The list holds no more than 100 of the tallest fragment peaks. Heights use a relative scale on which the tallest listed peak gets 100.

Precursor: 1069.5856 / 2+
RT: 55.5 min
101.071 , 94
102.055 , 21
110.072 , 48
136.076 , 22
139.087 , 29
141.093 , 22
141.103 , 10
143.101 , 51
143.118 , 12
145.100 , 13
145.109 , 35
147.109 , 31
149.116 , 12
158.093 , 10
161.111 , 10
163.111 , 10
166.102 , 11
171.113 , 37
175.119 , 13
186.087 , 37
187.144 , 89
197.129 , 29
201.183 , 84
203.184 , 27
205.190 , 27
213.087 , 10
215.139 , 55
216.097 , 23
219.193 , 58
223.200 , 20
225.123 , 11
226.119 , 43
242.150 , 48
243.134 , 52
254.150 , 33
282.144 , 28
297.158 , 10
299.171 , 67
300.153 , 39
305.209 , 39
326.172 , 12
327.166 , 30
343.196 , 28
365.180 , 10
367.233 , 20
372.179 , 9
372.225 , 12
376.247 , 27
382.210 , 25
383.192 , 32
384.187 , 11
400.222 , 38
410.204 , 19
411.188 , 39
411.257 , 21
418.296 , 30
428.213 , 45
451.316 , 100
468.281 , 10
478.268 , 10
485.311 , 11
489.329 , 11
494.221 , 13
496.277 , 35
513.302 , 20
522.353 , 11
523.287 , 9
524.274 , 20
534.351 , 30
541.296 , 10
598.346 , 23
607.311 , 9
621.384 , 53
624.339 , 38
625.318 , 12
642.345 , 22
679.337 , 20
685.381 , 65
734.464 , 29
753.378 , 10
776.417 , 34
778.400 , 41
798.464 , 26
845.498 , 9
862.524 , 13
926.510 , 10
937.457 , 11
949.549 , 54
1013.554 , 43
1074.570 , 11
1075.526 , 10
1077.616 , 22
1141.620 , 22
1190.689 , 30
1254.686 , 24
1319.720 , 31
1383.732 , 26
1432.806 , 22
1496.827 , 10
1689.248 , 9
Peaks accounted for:
101.071: imm Q
102.055: imm E
187.144: a2+
197.129: b2-H2O+
215.139: b2+
282.144: int GLE-H2O
299.171: int LQG
300.153: int GLE
305.209: intact tag
326.172: b3-NH3+
343.196: b3+
372.225: a4+
382.210: b4-H2O+
383.192: b4-NH3+
400.222: b4+
428.213: int QGLE
451.316: y1+
496.277: b5-NH3+
513.302: b5+
534.351: y2-CH4SO+
598.346: y2+
621.384: y3-CH4SO+
624.339: b6-H2O+
625.318: b6-NH3+
642.345: b6+
685.381: y3+
734.464: y4-CH4SO+
798.464: y4+
862.524: y5-CH4SO+
926.510: y5+
1013.554: y6+
1077.616: y7-CH4SO+
1141.620: y7+
1254.686: y8+
1383.732: y9+
1496.827: y10+
Top hit: TLQGLEIELQSQLSM[Oxidation]K[iTRAQ8plex] (0.95)
Modifications: oxidation on M15 and an iTRAQ 8-plex tag on K16 | Molecular formula: C85[13C]7H160N23[15N]O31S | Theoretical neutral mass: 2137.1607 Da | Intensity explained: 46% | Backbone bonds with an ion: 14 of 15 | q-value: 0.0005 | Residues whose order the peaks leave open: T1-L2

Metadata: The enzyme used for digestion was trypsin. The experiment used Q Exactive as its mass spectrometer.